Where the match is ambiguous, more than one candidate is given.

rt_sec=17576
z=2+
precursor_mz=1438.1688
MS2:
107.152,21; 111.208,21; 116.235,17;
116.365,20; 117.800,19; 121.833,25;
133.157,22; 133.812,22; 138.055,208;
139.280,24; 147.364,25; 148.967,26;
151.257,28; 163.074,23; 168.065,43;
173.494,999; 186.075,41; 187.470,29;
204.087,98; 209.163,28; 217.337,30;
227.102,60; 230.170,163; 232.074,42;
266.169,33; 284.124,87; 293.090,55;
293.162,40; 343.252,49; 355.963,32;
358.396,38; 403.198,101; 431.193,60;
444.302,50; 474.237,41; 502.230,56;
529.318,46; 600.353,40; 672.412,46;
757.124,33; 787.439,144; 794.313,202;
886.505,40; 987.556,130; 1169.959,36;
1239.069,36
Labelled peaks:
mz,ion
293.090,y2
794.313,y7
343.252,b1
444.302,b2
672.412,b4
787.439,b5
886.505,b6
987.556,b7
284.124,int PAD
431.193,int PEGF
502.230,int PEGFA
230.170,cleaved tag
Best candidate: (tmt)-LTIDDVTPADEADYSFVPEGFAC(cam)N
Assignment confidence: very likely, 90%
Formula: C124[13C]4H188N27[15N]O45S; Monoisotopic mass: 2874.3109 Da; Mass error: +4.2 ppm; Share of listed intensity explained: 32%; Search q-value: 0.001; Observed mass: 2874.323 Da; Residues the ladder does not order: I3-D4, P8-V17, P18-A22, C23-N24

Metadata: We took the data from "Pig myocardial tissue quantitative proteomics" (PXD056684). Derived from Sus scrofa domesticus. Experimental condition: strain: Large White; material: myocardial tissue. Proteins were subjected to digestion with trypsin. Spectra were acquired by HCD fragmentation; the instrument was Orbitrap Fusion.